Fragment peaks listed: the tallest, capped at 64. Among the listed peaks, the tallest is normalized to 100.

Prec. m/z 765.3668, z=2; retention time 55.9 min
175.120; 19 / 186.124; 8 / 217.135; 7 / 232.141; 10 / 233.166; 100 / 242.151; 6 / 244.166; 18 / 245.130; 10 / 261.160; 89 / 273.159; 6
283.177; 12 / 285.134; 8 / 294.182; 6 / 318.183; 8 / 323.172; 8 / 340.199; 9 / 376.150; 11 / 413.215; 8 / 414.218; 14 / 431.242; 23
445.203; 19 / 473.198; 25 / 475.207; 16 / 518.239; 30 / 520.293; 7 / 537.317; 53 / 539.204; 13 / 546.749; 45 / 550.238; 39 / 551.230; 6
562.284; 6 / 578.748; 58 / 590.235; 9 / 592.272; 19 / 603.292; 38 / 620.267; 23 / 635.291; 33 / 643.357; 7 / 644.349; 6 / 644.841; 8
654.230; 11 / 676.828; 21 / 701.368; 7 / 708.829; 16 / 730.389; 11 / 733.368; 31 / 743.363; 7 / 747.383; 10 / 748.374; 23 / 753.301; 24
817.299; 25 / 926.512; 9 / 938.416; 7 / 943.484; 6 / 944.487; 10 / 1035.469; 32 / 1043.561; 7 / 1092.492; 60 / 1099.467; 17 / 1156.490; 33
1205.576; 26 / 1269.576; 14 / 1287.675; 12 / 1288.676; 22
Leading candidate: IFLGPK[Carbamidomethyl]YDC[Carbamidomethyl]M[Oxidation]GR
Confidence: leaning
Neutral mass: 1528.719 Da
Peak identities:
175.12	y1
232.14	y2
233.17	a2
261.16	b2
318.18	FLG internal
340.20	GPK[Carbamidomethyl] internal
475.21	y4-CH4SO
518.24	y8-CH4SO^2+
539.20	y4
546.75	y9-CH4SO^2+
550.24	y8^2+
578.75	y9^2+
590.24	y5-CH4SO
603.29	y10-CH4SO^2+
635.29	y10^2+
654.23	y5
676.83	y11-CH4SO^2+
708.83	y11^2+
733.37	prec-CH4SO^2+
753.30	y6-CH4SO
817.30	y6
938.42	y7-CH4SO
1035.47	y8-CH4SO
1092.49	y9-CH4SO
1099.47	y8
1156.49	y9
1205.58	y10-CH4SO
1269.58	y10

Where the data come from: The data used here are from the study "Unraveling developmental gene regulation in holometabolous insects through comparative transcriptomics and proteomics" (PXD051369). The analysed material came from Bombyx mori. The sample: material: whole animal; time: pupa, day 3 post-pupation; stage: pupa. Protease: trypsin. Mass spectrometer Orbitrap Exploris 480, fragmentation HCD.